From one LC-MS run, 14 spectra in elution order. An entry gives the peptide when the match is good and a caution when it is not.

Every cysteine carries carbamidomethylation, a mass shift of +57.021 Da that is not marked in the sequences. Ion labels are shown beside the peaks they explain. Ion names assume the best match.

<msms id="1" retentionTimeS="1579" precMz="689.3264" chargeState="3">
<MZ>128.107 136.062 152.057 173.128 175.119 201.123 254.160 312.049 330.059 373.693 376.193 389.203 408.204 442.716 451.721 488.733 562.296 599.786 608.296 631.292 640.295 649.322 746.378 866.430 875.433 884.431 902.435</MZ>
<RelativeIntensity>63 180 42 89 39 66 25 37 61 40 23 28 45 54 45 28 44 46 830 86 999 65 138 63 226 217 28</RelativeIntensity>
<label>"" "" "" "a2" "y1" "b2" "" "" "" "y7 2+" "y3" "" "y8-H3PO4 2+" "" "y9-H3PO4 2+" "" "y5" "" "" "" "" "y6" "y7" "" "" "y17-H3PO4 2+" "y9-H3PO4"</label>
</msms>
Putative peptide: VTPRPQQTSASS[Phospho]PSSVNSR
Assignment confidence: high
Mods: phosphorylation on S12
Molecular formula: C80H137N28O34P
Theoretical neutral mass: 2064.9590 Da
Error: -0.8 ppm
Intensity explained: 23%
Species: Homo sapiens

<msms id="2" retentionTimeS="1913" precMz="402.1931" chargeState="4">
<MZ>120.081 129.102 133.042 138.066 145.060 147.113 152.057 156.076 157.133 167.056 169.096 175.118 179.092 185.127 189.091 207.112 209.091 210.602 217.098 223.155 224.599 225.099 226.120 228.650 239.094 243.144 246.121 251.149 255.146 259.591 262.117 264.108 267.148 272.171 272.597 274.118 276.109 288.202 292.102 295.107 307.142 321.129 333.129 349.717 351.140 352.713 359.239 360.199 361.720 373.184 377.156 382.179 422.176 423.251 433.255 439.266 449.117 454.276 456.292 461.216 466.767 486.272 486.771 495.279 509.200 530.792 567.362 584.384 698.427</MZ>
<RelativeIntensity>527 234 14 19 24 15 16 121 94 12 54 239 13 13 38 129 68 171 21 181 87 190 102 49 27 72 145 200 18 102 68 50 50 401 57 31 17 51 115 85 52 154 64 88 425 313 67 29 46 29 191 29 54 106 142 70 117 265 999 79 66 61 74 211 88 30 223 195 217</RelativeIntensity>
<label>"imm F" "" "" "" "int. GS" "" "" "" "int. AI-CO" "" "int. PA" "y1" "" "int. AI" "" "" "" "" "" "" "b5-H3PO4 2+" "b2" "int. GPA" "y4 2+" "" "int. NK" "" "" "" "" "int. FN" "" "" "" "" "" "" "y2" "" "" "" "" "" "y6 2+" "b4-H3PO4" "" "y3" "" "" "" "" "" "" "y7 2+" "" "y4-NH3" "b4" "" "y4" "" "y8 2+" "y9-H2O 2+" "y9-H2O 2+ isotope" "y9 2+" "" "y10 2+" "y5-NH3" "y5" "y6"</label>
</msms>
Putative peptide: SHS[Phospho]GPAGSFNKPAIR
Assignment confidence: high
Close rivals: S[Phospho]HSGPAGSFNKPAIR (very low)
The fragments leave the site open.
Mods: phosphorylation on S3
Molecular formula: C66H105N22O23P
Theoretical neutral mass: 1604.7461 Da
Error: -1.7 ppm
Intensity explained: 54%
Species: Homo sapiens

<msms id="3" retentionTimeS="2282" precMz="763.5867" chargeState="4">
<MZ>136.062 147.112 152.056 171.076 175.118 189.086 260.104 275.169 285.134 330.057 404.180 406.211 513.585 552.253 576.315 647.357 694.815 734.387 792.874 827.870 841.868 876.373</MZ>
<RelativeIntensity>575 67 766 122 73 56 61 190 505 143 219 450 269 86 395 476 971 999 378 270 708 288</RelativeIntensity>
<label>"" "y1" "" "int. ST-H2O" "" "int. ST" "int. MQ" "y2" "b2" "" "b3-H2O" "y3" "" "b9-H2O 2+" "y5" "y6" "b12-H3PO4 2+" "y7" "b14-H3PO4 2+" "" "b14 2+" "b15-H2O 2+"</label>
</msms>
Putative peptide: HFHASQCPRPTS[Phospho]PVSTDSNMSAAVMQK
Assignment confidence: low
Close rivals: HFHAS[Phospho]QCPRPTSPVSTDSNMSAAVMQK (very low); HFHASQCPRPT[Phospho]SPVSTDSNMSAAVMQK (very low)
The fragments leave the site open.
Species: Homo sapiens

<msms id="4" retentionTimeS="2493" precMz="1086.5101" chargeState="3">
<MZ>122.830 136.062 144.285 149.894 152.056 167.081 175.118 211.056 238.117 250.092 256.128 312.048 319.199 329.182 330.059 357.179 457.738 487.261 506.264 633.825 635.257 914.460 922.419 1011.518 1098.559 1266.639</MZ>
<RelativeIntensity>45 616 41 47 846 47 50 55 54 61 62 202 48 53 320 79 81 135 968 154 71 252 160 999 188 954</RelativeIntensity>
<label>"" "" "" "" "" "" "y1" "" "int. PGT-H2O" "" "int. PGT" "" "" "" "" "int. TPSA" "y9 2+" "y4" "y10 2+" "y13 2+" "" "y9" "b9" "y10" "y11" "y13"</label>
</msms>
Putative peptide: VESGDPSLHPPPS[Phospho]PGTPSATPASPPASATPSQR
Assignment confidence: very low
Close rivals: VESGDPSLHPPPSPGT[Phospho]PSATPASPPASATPSQR (very low); VESGDPSLHPPPSPGTPSAT[Phospho]PASPPASATPSQR (very low); VESGDPSLHPPPSPGTPS[Phospho]ATPASPPASATPSQR (very low)
The fragments leave the site open.

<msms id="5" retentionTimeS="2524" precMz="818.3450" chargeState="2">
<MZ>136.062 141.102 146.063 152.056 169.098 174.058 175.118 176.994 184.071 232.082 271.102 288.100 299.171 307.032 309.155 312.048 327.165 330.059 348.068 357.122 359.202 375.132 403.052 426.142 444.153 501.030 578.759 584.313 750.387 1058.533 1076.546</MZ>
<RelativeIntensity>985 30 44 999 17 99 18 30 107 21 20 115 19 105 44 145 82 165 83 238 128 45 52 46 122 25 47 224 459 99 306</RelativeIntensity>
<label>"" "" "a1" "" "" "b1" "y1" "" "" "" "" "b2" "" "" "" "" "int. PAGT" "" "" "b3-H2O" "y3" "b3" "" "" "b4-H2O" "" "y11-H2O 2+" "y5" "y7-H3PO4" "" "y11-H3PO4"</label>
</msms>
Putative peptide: [Acetyl]-MNSSPAGTPS[Phospho]PQPSR
Assignment confidence: very high
Mods: acetylation on the N-terminus and phosphorylation on S10
Molecular formula: C63H103N20O27PS
Theoretical neutral mass: 1634.6760 Da
Error: -0.3 ppm
Intensity explained: 39%
Species: Homo sapiens

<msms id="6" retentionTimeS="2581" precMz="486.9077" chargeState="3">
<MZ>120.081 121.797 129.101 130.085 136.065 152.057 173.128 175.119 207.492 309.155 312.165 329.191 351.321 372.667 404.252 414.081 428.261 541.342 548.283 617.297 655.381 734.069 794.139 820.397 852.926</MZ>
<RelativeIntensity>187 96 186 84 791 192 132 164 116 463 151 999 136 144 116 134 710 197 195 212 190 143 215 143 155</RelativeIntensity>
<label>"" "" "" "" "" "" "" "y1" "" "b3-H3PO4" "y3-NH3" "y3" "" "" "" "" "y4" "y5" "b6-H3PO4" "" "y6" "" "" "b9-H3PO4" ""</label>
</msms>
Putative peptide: T[Phospho]PQAPASANLVGPR
Assignment confidence: high
Close rivals: TPQAPAS[Phospho]ANLVGPR (very low)
The fragments leave the site open.
Mods: phosphorylation on T1
Molecular formula: C59H100N19O22P
Theoretical neutral mass: 1457.7028 Da
Error: -1.0 ppm
Intensity explained: 51%
Species: Homo sapiens

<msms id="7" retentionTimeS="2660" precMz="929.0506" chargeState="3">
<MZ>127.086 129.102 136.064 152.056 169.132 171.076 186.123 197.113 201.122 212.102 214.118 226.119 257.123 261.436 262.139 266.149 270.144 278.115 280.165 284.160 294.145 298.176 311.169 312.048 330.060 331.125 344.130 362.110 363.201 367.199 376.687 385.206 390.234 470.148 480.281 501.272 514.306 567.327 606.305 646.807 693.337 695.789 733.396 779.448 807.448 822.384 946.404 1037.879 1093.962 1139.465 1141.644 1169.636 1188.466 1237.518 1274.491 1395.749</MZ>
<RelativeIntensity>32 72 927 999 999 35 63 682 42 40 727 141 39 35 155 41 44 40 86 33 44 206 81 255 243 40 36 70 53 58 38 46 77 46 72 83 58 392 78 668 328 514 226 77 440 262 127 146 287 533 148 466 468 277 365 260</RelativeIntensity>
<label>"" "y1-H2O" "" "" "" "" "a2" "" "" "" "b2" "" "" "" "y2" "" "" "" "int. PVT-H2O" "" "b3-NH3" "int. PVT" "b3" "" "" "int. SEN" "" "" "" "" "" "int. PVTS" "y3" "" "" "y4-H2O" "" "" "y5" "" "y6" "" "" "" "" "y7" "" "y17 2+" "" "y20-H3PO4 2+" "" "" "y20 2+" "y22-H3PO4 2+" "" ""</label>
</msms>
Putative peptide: VNPVTSLSENYTCS[Phospho]DSEESSEKDK
Assignment confidence: very low
Close rivals: VNPVTSLSENYTCSDS[Phospho]EESSEKDK (very low); VNPVTSLSENYT[Phospho]CSDSEESSEKDK (very low); VNPVTSLS[Phospho]ENYTCSDSEESSEKDK (very low)
The fragments leave the site open.
Species: Homo sapiens

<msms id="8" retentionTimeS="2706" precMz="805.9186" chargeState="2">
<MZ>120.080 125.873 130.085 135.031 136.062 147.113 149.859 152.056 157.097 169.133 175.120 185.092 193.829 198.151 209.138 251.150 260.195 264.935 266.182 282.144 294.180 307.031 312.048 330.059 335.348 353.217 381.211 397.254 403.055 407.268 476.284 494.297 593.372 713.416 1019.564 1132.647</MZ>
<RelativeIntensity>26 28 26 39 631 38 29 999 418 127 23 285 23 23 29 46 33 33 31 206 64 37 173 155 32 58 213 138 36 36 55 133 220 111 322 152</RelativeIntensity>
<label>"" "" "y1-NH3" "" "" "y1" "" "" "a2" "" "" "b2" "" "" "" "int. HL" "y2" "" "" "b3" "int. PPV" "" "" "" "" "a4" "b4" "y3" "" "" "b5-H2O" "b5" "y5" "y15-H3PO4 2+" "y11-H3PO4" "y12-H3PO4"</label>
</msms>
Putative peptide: SPPVLGSAAAS[Phospho]PVHLK
Assignment confidence: high
Close rivals: SPPVLGS[Phospho]AAASPVHLK (very low)
The fragments leave the site open.
Mods: phosphorylation on S11
Molecular formula: C69H116N19O23P
Theoretical neutral mass: 1609.8229 Da
Error: -0.2 ppm
Intensity explained: 50%
Species: Homo sapiens

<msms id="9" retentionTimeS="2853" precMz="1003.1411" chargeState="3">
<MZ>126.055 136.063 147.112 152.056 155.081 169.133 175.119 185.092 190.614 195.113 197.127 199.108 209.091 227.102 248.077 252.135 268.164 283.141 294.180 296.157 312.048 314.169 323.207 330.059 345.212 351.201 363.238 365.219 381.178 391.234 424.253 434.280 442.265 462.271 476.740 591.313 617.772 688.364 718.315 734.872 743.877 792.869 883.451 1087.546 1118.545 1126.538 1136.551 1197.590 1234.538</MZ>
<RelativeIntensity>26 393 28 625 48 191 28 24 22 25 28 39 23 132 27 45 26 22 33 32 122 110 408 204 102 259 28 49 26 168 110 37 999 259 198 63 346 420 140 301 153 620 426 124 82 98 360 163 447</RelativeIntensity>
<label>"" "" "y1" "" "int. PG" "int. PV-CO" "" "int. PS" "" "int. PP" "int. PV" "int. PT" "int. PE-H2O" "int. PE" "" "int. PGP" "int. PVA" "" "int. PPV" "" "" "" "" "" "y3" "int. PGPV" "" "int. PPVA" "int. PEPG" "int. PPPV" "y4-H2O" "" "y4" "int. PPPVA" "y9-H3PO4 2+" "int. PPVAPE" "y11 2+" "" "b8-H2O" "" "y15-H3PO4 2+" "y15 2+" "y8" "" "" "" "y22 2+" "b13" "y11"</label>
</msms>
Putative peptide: YGGSVGSQPPPVAPEPGPVPSS[Phospho]PSQEPPTK
Assignment confidence: high
Mods: phosphorylation on S22
Molecular formula: C130H200N33O47P
Theoretical neutral mass: 3006.4012 Da
Error: +0.1 ppm
Intensity explained: 64%
Species: Homo sapiens

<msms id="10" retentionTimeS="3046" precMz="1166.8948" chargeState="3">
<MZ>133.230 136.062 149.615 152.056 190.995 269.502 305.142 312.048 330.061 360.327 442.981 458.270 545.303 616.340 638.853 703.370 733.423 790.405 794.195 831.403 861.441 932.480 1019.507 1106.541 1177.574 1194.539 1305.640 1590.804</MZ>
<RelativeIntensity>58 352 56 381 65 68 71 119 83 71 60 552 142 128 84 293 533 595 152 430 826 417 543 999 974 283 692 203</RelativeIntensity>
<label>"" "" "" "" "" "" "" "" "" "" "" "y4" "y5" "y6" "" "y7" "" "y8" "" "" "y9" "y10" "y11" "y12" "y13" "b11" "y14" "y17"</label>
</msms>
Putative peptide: INKTS[Phospho]PVTASDPAGPSYAAATLQASSAASSASPVSR
Assignment confidence: moderate
Close rivals: INKT[Phospho]SPVTASDPAGPSYAAATLQASSAASSASPVSR (very low); INKTSPVT[Phospho]ASDPAGPSYAAATLQASSAASSASPVSR (very low); INKTSPVTAS[Phospho]DPAGPSYAAATLQASSAASSASPVSR (very low)
The fragments leave the site open.
Species: Homo sapiens

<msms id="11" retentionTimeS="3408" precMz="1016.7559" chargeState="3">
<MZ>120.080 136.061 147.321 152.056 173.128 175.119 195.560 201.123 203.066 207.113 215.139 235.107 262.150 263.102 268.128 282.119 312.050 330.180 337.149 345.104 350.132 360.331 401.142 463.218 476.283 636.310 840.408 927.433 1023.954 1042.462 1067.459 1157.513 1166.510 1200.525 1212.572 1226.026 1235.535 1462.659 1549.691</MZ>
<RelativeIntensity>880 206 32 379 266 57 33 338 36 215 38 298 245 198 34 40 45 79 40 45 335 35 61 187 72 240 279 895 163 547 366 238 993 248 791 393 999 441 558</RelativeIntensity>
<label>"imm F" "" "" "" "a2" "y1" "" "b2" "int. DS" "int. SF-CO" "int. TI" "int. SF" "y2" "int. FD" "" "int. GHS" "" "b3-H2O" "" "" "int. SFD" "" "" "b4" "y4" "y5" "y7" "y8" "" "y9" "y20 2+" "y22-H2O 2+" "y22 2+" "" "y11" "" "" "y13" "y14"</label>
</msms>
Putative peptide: LSFDSS[Phospho]PTSSTDGHSSYGLDSGFCTISR
Assignment confidence: high
Close rivals: LSFDS[Phospho]SPTSSTDGHSSYGLDSGFCTISR (very low)
The fragments leave the site open.
Mods: phosphorylation on S6
Molecular formula: C124H187N34O52PS
Theoretical neutral mass: 3047.2492 Da
Error: -1.1 ppm
Intensity explained: 76%
Species: Homo sapiens

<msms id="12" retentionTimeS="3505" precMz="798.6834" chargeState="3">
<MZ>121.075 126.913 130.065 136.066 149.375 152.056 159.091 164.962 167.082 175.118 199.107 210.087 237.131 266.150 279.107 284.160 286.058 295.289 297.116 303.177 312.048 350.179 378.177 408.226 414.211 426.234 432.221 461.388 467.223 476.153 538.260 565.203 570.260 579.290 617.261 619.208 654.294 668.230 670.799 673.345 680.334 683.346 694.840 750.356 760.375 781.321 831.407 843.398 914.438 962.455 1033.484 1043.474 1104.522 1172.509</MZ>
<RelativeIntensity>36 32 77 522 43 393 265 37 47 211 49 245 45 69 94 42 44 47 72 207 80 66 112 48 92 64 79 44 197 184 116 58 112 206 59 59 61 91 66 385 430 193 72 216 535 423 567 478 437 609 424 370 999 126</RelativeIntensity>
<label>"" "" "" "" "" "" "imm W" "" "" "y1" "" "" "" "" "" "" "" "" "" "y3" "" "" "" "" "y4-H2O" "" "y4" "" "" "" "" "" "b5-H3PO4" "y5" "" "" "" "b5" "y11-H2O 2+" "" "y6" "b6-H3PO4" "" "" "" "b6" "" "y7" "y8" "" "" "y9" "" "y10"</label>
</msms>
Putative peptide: RQS[Phospho]TDLPTGWEEAYTFEGAR
Assignment confidence: low
Close rivals: RQST[Phospho]DLPTGWEEAYTFEGAR (low)
The fragments leave the site open.
Species: Homo sapiens

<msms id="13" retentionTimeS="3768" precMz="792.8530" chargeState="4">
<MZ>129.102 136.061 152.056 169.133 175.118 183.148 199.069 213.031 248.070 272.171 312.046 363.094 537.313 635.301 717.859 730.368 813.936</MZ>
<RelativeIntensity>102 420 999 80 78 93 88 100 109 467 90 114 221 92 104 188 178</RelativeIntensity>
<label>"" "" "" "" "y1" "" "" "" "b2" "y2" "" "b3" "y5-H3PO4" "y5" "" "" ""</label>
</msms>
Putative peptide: SCDEPLTPPPHS[Phospho]PTSMLQLIHDPVS[Phospho]PR
Assignment confidence: very low
Close rivals: SCDEPLT[Phospho]PPPHSPTSMLQLIHDPVS[Phospho]PR (very low); SCDEPLTPPPHSPTS[Phospho]MLQLIHDPVS[Phospho]PR (very low)
The fragments leave the site open.

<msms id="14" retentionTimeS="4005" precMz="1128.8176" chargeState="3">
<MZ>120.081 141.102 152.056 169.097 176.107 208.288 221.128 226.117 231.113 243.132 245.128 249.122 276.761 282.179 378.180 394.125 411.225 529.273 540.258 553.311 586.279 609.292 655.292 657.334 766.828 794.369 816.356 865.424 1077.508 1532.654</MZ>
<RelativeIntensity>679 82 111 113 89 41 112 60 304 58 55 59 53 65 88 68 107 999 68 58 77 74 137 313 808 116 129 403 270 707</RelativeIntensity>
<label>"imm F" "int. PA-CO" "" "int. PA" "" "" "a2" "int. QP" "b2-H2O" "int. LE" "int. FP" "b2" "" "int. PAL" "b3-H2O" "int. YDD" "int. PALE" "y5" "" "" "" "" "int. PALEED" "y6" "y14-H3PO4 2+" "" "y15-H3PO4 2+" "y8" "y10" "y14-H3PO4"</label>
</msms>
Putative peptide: FTFPALEEDVIYDDVPCES[Phospho]PDAHQPGAER
Assignment confidence: high
Mods: phosphorylation on S19
Molecular formula: C145H211N36O54PS
Theoretical neutral mass: 3383.4330 Da
Error: -0.6 ppm
Intensity explained: 89%
Species: Homo sapiens

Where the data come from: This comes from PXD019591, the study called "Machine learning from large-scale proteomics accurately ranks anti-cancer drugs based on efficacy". The sample material stems from Homo sapiens. Recorded for this sample: material: cancer cell line. The enzyme used for digestion was trypsin. Instrument | Q Exactive Plus.